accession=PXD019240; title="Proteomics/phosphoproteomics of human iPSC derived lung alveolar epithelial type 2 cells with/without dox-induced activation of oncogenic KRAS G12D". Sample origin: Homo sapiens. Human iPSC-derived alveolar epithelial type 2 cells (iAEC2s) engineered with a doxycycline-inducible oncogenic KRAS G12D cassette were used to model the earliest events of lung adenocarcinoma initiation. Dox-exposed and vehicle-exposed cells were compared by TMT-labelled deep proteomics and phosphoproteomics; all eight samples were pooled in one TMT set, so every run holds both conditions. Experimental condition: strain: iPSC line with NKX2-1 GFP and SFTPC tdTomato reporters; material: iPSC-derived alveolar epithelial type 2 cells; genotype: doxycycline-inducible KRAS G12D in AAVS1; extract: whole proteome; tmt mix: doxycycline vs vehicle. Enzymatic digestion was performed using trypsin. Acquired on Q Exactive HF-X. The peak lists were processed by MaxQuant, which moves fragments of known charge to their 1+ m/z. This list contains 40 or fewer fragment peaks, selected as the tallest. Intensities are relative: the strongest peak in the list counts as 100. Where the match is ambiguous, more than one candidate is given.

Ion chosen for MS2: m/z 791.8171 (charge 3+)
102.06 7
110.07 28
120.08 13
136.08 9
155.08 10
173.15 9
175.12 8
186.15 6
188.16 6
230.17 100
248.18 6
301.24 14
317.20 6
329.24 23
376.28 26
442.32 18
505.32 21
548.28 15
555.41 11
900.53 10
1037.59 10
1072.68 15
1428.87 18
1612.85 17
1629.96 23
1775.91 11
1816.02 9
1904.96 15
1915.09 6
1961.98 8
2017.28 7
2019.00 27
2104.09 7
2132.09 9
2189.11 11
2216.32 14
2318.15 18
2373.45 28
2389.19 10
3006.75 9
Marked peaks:
376.28 → y1 +K[TMT6plex]
505.32 → y2 +E
329.24 → b1 +[TMT6plex]-V
442.32 → b2 +I
555.41 → b3 +I
1428.87 → b8
1915.09 → y12-NH3
301.24 → a1
2373.45 → p
102.06 → immonium E
230.17 → tag ion
Ranking:
#1 [TMT6plex]-VIIWNTK[TMT6plex]DVILDEK[TMT6plex]: high
Modified residues: a TMT 6/10/11-plex tag on the N-terminus, a TMT 6/10/11-plex tag on K7 and a TMT 6/10/11-plex tag on K14
Elemental formula: C102[13C]12H188N21[15N]3O29
Cleavages seen: 6 of 13
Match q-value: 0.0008